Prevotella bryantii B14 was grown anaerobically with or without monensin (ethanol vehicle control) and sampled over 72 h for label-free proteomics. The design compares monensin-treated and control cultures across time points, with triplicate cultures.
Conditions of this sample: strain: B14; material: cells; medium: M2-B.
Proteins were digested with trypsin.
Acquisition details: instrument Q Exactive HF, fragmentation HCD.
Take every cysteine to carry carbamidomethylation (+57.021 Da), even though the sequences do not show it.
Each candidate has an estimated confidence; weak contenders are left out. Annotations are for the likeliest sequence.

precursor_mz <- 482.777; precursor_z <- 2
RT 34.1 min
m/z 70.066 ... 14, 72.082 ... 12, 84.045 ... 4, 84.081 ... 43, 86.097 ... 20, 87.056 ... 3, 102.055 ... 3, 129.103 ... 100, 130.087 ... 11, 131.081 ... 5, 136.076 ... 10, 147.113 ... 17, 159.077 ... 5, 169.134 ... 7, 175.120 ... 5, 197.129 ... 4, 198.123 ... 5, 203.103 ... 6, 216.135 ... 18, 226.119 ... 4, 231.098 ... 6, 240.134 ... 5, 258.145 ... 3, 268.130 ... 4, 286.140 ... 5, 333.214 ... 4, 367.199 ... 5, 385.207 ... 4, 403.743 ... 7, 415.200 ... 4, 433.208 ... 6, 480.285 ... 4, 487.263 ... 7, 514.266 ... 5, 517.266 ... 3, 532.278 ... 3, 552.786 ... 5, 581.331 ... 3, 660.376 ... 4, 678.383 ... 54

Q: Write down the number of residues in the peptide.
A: 9 residues long.

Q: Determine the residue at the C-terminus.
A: Lysine, K.

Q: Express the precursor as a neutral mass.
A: The value is 963.539 Da, the product of (m/z − 1.00728) and 2.

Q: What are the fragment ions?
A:
147.11: y1 +K
333.21: y3 +SV
480.29: y4 +F
581.33: y5 +T
678.38: y6 +P
403.74: y7(2+) +K
159.08: b2 +AS
129.10: y1-18
130.09: y1-17
660.38: y6-18
367.20: b4-17
131.08: a2
433.21: internal PTFS
532.28: internal PTFSV
70.07: Imm-P
72.08: Imm-V
84.08: Imm-K-17

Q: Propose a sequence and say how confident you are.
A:
1. ASKPTFSVK 99%

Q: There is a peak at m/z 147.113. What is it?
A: Ion: y1. m/z: 147.113. Corresponds to the last residue (K), charge 1+.